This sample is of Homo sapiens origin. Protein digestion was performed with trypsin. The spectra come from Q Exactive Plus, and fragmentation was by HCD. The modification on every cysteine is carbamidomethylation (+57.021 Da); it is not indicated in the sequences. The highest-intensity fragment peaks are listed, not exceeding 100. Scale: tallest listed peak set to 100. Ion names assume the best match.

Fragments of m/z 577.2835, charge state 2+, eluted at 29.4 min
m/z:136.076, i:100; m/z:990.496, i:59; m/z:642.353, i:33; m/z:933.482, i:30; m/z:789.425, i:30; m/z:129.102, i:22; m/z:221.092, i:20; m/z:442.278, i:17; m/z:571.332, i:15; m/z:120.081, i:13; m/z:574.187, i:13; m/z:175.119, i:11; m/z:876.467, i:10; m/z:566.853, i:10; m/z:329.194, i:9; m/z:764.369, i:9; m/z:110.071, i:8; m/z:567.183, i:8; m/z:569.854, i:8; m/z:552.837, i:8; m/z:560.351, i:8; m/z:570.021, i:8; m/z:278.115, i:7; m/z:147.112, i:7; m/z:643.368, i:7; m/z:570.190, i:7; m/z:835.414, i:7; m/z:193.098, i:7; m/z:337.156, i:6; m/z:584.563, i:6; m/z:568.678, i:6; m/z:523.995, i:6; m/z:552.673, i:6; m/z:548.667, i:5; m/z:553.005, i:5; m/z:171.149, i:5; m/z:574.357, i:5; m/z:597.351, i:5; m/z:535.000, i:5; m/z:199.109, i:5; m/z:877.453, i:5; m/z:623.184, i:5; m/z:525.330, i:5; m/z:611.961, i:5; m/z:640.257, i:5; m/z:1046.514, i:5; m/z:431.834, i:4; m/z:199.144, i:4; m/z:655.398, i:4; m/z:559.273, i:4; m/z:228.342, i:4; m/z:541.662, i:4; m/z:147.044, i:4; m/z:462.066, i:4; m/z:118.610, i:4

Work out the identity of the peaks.
imm. Y 136.08 | y10 990.50 | y6 642.35 | y9 933.48 | y7 789.43 | b2 221.09 | y4 442.28 | imm. F 120.08 | y1 175.12 | y8 876.47 | y3 329.19 | b3 278.12 | a2 193.10

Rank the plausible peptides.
{"YGGSFAELGPR": "99%"}

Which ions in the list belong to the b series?
b2 and b3.

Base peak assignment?
At m/z 136.076 the ion is imm. Y, which denotes the immonium ion of tyrosine.

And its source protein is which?
Lysine-specific demethylase 6B (KDM6B, O15054), residues 136 to 146.